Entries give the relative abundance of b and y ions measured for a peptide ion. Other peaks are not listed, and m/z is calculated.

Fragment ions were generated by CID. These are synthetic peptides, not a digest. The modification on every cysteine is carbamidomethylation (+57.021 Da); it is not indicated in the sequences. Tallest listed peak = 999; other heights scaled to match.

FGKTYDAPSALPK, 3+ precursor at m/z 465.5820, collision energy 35
306.689		999 y6²⁺
612.372		754 y6
392.187		639 b7²⁺
783.367		384 b7
515.319		225 y5
712.330		126 b6
342.208		115 y7²⁺
624.335		109 y12²⁺
624.817		109 b12²⁺
356.669		108 b6²⁺
333.192		96 b3
357.250		75 y3
440.714		69 b8²⁺
428.287		62 y4
244.166		61 y2
595.824		55 y11²⁺
683.409		53 y7
576.290		39 b11²⁺
597.303		36 b5
484.230		27 b9²⁺
519.748		26 b10²⁺
205.097		11 b2
798.436		10 y8
147.113		7 y1
434.240		7 b4
299.155		6 b5²⁺
481.253		4 y9²⁺
399.721		4 y8²⁺
531.777		3 y10²⁺
1038.489		3 b10
167.100		2 b3²⁺
217.624		1 b4²⁺
214.647		1 y4²⁺
258.163		1 y5²⁺
1062.547		1 y10
880.420		1 b8
179.128		1 y3²⁺
967.452		1 b9
961.499		1 y9
1151.573		1 b11

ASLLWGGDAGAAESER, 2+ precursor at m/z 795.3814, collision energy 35
1019.439		999 y11
1205.518		568 y12
719.332		341 y7
962.417		263 y10
571.324		217 b5
591.273		209 y5
659.805		176 y13²⁺
603.263		152 y12²⁺
871.431		130 b9
520.236		129 y4
662.310		114 y6
391.194		114 y3
385.245		108 b4
999.489		104 b11
716.347		97 y14²⁺
1199.569		92 b13
905.396		90 y9
628.345		88 b6
1070.526		73 b12
790.369		68 y8
928.452		54 b10
272.160		43 b3
685.367		42 b7
1318.602		30 y13
759.863		29 y15²⁺
1415.644		24 b15
1286.601		19 b14
304.162		11 y2
510.223		11 y11²⁺
481.712		5 y10²⁺
800.394		4 b8
453.202		1 y9²⁺
1431.686		1 y14

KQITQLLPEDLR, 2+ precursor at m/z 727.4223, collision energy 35
629.325		999 y5
1166.642		767 b10
288.203		670 y2
825.519		566 b7
742.409		421 y6
1084.600		366 y9
1197.684		303 y10
855.493		258 y7
712.435		158 b6
983.552		140 y8
1325.742		102 y11
663.375		85 y11²⁺
370.245		66 b3
599.346		65 y10²⁺
599.351		65 b5
1051.615		52 b9
403.230		47 y3
471.293		46 b4
1279.726		29 b11
257.161		22 b2
532.273		16 y4
922.572		15 b8
492.280		4 y8²⁺
428.250		3 y7²⁺
526.311		2 b9²⁺
640.366		2 b11²⁺

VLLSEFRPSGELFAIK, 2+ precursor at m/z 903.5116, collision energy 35
1546.826		999 b14
1659.911		680 b15
1215.637		655 b11
845.488		608 b7
961.535		524 y9
1328.721		510 b12
1475.789		493 b13
773.917		465 b14²⁺
797.435		352 y14²⁺
738.398		326 b13²⁺
632.856		282 y11²⁺
1264.705		278 y11
664.864		261 b12²⁺
591.386		233 y5
478.302		160 y4
830.459		150 b15²⁺
331.234		140 y3
740.893		134 y13²⁺
608.322		114 b11²⁺
1117.636		105 y10
1593.864		105 y14
1029.573		104 b9
853.977		100 y15²⁺
1480.779		88 y13
777.451		69 y7
697.377		69 y12²⁺
1393.747		64 y12
1086.594		52 b10
542.318		49 b5
413.276		44 b4
326.244		39 b3
260.197		36 y2
720.429		36 y6
515.290		27 b9²⁺
559.322		26 y10²⁺
689.387		21 b6
942.541		10 b8
481.271		9 y9²⁺
471.774		8 b8²⁺
864.483		5 y8

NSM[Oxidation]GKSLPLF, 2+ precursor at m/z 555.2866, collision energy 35
734.350		999 b7
376.223		931 y3
472.747		630 b9²⁺
416.205		307 b8²⁺
944.487		211 b9
761.456		196 y7
454.749		156 y8²⁺
498.265		142 y9²⁺
908.491		128 y8
349.118		70 b3
166.086		64 y1
534.234		46 b5
489.307		43 y4
279.170		36 y2
202.082		36 b2
621.266		30 b6
831.403		27 b8
576.339		17 y5
704.434		15 y6
406.139		13 b4
367.679		5 b7²⁺
381.231		2 y7²⁺
995.523		2 y9
311.137		2 b6²⁺
352.721		1 y6²⁺

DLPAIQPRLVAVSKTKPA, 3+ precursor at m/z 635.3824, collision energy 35
838.515		999 y16²⁺
754.470		169 y14²⁺
697.928		169 y13²⁺
789.988		124 y15²⁺
859.520		117 b16²⁺
801.483		42 y8
510.292		41 b5
229.118		37 b2
552.332		36 b10²⁺
587.851		35 b11²⁺
730.446		33 y7
908.046		32 b17²⁺
544.345		32 y5
795.472		23 b15²⁺
446.256		21 b8²⁺
900.551		20 y9
397.208		20 b4
401.245		17 y8²⁺
187.108		14 y2
365.727		14 y7²⁺
507.321		13 y10²⁺
416.250		12 y4
326.171		12 b3
735.404		10 b7
316.192		8 y6²⁺
891.505		7 b8
502.798		7 b9²⁺
315.203		5 y3
1004.589		4 b9
1174.694		3 b11
1013.635		3 y10
272.676		3 y5²⁺
631.377		2 y6
638.351		2 b6
1103.657		2 b10
1169.736		2 y11
633.898		2 y12²⁺
1273.763		2 b12
1360.795		1 b13